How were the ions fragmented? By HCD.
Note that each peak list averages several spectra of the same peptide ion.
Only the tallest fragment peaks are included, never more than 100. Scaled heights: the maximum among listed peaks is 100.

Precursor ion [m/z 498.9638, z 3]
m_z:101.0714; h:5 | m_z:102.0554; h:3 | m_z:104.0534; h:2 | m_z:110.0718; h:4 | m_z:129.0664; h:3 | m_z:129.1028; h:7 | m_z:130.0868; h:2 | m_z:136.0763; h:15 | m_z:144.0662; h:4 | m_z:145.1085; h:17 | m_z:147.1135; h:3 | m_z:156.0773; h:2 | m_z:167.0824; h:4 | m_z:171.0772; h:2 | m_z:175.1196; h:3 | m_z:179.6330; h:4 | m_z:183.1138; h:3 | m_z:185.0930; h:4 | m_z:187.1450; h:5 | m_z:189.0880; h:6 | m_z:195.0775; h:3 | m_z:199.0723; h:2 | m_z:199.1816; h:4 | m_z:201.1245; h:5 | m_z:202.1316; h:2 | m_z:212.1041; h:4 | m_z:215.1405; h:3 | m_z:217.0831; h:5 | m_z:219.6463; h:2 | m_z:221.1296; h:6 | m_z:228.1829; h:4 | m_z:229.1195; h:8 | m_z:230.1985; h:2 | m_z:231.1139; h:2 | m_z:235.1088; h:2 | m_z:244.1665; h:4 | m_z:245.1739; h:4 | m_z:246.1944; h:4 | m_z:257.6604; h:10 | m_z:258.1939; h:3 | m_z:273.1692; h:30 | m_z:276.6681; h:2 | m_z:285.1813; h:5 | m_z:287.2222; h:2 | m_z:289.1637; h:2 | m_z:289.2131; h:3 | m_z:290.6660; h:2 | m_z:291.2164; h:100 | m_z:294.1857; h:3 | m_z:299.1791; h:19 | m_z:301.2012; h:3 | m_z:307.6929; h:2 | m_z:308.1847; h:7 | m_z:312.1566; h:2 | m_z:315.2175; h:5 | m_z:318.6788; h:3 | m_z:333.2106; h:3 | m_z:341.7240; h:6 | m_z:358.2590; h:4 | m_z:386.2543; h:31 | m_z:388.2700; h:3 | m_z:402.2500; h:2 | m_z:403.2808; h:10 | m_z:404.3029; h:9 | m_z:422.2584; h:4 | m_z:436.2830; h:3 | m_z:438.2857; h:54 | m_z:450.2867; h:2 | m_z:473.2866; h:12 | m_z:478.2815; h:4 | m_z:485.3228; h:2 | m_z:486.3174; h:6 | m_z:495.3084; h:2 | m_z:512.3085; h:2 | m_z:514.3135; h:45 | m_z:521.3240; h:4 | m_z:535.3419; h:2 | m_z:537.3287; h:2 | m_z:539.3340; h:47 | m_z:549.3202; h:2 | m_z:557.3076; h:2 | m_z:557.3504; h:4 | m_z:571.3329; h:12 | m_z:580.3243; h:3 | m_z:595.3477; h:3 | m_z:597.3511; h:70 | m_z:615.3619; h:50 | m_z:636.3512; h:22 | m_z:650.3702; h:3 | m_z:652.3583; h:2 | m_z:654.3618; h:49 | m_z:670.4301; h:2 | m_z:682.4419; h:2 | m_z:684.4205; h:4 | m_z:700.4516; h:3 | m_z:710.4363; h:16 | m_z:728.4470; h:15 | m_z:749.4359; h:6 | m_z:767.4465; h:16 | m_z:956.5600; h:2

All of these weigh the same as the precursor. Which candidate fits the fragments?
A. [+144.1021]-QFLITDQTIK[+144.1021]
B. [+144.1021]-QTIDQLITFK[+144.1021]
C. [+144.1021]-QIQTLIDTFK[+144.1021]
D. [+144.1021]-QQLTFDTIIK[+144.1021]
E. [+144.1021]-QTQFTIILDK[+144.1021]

The answer is C.

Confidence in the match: high, 99%
Fragment annotation: 291.2164 -> y1, 438.2857 -> y2, 219.6463 -> y2(2+), 539.3340 -> y3, 654.3618 -> y4, 767.4465 -> y5, 273.1692 -> b1, 386.2543 -> b2, 514.3135 -> b3, 615.3619 -> b4, 728.4470 -> b5, 956.5600 -> b7, 521.3240 -> y3-H2O, 636.3512 -> y4-H2O, 318.6788 -> y4-H2O(2+), 749.4359 -> y5-H2O, 597.3511 -> b4-H2O, 710.4363 -> b5-H2O, 245.1739 -> a1, 358.2590 -> a2, 486.3174 -> a3, 700.4516 -> a5, 187.1450 -> int(TL-CO), 189.0880 -> int(DT-CO), 199.0723 -> int(DT-H2O), 201.1245 -> int(ID-CO), 215.1405 -> int(TL), 217.0831 -> int(DT), 229.1195 -> int(ID), 101.0714 -> Q immonium, 145.1085 -> whole tag